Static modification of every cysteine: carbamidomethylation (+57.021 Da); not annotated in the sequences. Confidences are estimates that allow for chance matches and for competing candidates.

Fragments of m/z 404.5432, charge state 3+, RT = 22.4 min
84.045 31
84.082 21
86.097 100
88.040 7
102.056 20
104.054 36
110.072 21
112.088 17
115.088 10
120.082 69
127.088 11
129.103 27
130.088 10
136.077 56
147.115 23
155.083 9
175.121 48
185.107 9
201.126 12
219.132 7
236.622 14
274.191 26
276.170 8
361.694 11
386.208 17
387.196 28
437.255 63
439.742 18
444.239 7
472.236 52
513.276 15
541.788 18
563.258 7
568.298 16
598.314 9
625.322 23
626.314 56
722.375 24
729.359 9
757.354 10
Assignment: EGFRPGMYVR (confidence 0.99)
Mods: none
Formula: C54H82N16O14S
Calculated mass: 1210.5917 Da
Error: +13.2 ppm
Intensity explained: 67%
Species: Homo sapiens
Cleavage: one end was not made by the enzyme
Residues whose order the peaks leave open: none
Interpreted peaks: y1 175.121; y2 274.191; y3 437.255; y3^2 219.132; y4 568.298; y5 625.322; y6 722.375; y6^2 361.694; y7^2 439.742; y8^2 513.276; y9^2 541.788; b4-H2O 472.236; b4-H2O^2 236.622; b6-H2O 626.314; b7-H2O 757.354; a1 102.056; int(PG-CO) 127.088; int(PG) 155.083; imm. E-H2O 84.045; imm. M 104.054; imm. R-NH3 112.088; imm. F 120.082; imm. Y 136.077

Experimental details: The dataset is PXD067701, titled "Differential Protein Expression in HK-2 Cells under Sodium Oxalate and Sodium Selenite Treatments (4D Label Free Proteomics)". The sample was prepared from Homo sapiens. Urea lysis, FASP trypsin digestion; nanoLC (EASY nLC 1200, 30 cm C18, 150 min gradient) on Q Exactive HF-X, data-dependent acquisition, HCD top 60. Proteolysis was carried out with trypsin. Precursors were fragmented using HCD.